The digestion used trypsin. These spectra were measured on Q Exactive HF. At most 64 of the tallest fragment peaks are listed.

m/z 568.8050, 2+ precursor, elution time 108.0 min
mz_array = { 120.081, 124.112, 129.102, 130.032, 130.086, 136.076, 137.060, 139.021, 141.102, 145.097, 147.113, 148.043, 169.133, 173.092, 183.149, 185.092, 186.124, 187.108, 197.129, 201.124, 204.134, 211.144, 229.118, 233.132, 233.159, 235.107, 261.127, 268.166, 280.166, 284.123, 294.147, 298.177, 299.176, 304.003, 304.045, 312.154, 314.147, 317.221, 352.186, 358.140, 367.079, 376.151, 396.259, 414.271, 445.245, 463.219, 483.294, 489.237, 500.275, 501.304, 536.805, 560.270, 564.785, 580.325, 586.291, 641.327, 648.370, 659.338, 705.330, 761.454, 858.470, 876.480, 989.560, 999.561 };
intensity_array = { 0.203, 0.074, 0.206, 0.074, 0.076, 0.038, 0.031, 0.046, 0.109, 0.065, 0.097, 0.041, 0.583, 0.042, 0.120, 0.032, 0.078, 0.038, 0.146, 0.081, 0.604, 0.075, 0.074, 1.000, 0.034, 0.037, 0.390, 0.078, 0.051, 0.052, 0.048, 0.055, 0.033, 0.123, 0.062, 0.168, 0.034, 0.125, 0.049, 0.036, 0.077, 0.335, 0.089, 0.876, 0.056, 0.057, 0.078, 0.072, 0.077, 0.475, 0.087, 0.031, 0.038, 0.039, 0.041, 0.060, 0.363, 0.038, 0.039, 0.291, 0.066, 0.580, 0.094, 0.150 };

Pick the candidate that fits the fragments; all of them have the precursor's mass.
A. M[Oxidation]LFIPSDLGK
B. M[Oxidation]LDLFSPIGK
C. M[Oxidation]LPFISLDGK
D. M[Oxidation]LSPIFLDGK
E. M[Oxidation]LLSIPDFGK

B, M[Oxidation]LDLFSPIGK.

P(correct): 0.99
Peak annotations: F immonium 120.081; y1-H2O+ 129.102; y1-NH3+ 130.086; y1+ 147.113; PI-CO internal 183.149; SP internal 185.092; y2-H2O+ 186.124; y2-NH3+ 187.108; b2-CH4SO+ 197.129; LD-CO internal 201.124; y2+ 204.134; PI internal 211.144; LD internal 229.118; a2+ 233.132; FS internal 235.107; b2+ 261.127; PIG internal 268.166; SPI-H2O internal 280.166; SPI internal 298.177; b3-CH4SO+ 312.154; y3+ 317.221; b3-H2O+ 358.140; b3+ 376.151; y4-H2O+ 396.259; y4+ 414.271; LFSP internal 445.245; DLFS internal 463.219; y5-H2O+ 483.294; b4+ 489.237; y5+ 501.304; p-CH4SO++ 536.805; y6+ 648.370; b6-CH4SO+ 659.338; b6-H2O+ 705.330; y7+ 761.454; y8-H2O+ 858.470; y8+ 876.480; y9+ 989.560